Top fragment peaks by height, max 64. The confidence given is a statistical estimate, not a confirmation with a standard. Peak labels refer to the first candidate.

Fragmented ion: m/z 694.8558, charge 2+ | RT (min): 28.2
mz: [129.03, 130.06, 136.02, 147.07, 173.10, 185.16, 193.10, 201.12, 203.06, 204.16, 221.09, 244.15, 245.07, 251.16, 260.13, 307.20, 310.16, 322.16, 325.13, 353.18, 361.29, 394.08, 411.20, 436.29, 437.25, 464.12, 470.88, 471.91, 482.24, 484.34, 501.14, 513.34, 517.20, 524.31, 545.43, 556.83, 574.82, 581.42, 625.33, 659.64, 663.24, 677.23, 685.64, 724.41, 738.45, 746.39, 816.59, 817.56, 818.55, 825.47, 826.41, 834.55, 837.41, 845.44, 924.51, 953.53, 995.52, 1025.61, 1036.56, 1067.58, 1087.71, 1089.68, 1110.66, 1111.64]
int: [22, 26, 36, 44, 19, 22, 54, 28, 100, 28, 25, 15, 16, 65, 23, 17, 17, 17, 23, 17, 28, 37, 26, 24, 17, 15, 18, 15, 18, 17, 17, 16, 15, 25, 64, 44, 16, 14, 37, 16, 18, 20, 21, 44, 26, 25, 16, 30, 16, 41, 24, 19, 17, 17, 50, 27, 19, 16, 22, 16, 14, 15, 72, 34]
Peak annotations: 147.07: y1 +K, 260.13: y2 +L, 361.29: y3 +T, 524.31: y4 +Y, 625.33: y5 +T, 738.45: y6 +I, 825.47: y7 +S, 953.53: y8 +Q, 1067.58: y9 +N, 221.09: b2 +GY, 322.16: b3 +T, 436.29: b4 +N, 129.03: y1-H2O, 130.06: y1-NH3, 203.06: b2-H2O, 746.39: b7-H2O, 193.10: a2, 837.41: a8, 136.02: Y immonium, 826.41: y7 M+1
Potential peptides:
- GYTNQSITYTLK, 99%
Monoisotopic mass: 1387.6983 Da
Precursor mass error: -0.9 ppm
Backbone bonds with an ion: 10 of 11
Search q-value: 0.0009
Protein match: cellulase (Ccel_0649, B8I7A6)
Residues: 401-412
Measured neutral mass: 1387.697 Da
Termini: one end was not made by the enzyme

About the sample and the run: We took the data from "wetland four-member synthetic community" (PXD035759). Sample details: organism: Ruminiclostridium cellulolyticum + Desulfovibrio vulgaris + Methanospirillum hungatei + Methanosaeta concilii; strain: H10 + Hildenborough + JF-1 + GP6; material: cells (quad-culture cell pellet); medium: modified VM medium with 10 g/L cellulose. The digest was prepared with trypsin. Acquired on LTQ Orbitrap Elite with HCD. The fragment scans are low resolution (about ±0.5 m/z).